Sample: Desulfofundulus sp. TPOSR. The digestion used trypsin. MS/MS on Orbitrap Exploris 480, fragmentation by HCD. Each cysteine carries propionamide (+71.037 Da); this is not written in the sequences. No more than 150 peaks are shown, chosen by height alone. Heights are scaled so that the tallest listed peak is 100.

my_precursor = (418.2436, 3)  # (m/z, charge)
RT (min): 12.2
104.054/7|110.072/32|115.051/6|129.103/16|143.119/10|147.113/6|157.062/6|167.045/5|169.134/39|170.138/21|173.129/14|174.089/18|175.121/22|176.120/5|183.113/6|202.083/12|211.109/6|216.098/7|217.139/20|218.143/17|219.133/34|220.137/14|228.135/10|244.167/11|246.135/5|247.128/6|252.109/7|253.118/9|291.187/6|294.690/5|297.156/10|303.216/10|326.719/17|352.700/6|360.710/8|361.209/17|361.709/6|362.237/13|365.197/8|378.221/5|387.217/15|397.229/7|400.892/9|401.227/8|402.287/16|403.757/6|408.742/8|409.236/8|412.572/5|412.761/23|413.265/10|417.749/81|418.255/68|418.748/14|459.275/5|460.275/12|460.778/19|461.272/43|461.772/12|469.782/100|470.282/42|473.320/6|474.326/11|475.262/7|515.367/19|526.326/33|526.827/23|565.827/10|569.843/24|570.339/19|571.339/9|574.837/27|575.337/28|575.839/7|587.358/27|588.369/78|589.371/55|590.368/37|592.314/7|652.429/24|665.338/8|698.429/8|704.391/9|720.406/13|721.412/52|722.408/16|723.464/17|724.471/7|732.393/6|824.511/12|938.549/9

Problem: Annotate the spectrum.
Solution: y1 (175.12) | y2 (303.22) | y3 (402.29) | y4 (515.37) | y5 (652.43) | y5(2+) (326.72) | y6 (723.46) | y6(2+) (362.24) | y7 (824.51) | y7(2+) (412.76) | y8 (938.55) | y8(2+) (469.78) | y9(2+) (526.33) | y10(2+) (569.84) | b2 (202.08) | y7-18(2+) (403.76) | y8-18(2+) (460.78) | y8-17(2+) (461.27) | b3-18 (297.16) | a2 (174.09) | precursor-17(3+) (412.57) | int. NT (216.10) | int. IN (228.14) | immonium H (110.07) | y7(2+) 13C (413.27) | y8-17(2+) 13C (461.77) | y8(2+) 13C (470.28) | y9(2+) 13C (526.83) | y10(2+) 13C (570.34) | y6 13C (724.47)

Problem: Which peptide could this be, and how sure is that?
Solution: NSINTAHLVKR
ID confidence: high, 99%

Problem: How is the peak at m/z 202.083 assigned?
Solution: That's b2 at m/z 202.083, in other words the first 2 residues (NS), charge 1+.

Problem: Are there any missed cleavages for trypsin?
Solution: Missed after K10; count 1.